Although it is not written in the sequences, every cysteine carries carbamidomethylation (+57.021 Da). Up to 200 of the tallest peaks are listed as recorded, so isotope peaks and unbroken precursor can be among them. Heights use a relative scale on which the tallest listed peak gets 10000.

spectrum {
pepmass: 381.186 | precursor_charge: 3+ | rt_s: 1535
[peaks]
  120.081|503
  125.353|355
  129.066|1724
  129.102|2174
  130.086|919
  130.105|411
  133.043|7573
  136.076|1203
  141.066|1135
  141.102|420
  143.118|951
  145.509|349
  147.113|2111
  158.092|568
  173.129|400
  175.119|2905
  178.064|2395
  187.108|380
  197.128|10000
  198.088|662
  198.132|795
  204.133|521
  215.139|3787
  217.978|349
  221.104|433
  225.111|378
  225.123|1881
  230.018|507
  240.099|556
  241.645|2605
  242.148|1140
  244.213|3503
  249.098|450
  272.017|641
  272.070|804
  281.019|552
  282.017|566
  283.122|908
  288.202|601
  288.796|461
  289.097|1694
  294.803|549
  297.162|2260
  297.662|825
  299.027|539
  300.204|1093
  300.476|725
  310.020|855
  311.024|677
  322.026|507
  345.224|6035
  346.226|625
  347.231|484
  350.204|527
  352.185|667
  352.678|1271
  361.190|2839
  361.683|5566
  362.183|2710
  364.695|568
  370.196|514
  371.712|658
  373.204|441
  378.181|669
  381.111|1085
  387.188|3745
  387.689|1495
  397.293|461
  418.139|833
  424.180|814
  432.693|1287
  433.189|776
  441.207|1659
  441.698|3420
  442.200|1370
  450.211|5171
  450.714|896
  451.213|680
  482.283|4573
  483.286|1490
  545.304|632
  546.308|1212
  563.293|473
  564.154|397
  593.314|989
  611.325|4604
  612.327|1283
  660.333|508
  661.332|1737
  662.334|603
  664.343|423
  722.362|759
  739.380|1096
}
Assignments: 133.043 -> immonium C(cam), 158.092 -> y1-NH3, 175.119 -> y1, 215.139 -> a2, 225.123 -> b2-H2O, 241.645 -> y4^2, 242.148 -> y4^2 13C, 288.202 -> y2, 289.097 -> int CQ, 297.162 -> y5-H2O^2, 297.662 -> y5-H2O^2 13C, 300.476 -> y7^3, 345.224 -> y3, 346.226 -> y3 13C, 361.190 -> y6-H2O^2, 361.683 -> y6-NH3^2, 362.183 -> y6-NH3^2 13C, 370.196 -> y6^2, 418.139 -> int CQE, 441.207 -> y7-H2O^2, 441.698 -> y7-NH3^2, 442.200 -> y7-NH3^2 13C, 450.211 -> y7^2, 450.714 -> y7^2 13C, 451.213 -> y7^2 13C2, 482.283 -> y4, 483.286 -> y4 13C, 593.314 -> y5-H2O, 611.325 -> y5, 612.327 -> y5 13C, 722.362 -> y6-NH3, 739.380 -> y6
Shortlist:
  ELCQEHGIR [confident]
Chemical formula: C46H76N16O16S | Explained intensity: 54% | Cleavages seen: 7 of 8 | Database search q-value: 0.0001

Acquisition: In terms of species, the sample is from Entamoeba histolytica HM-1:IMSS. The study asks which proteins bind the Rho small GTPase EhRacM, a negative regulator of macropinocytosis in Entamoeba histolytica. HA-tagged EhRacM and an empty HA vector (mock) were expressed in trophozoites, crosslinked, and immunoprecipitated with anti-HA. Three independent co-IP pairs were analysed by shotgun proteomics. enzyme=trypsin. Data were collected on Orbitrap Fusion Lumos.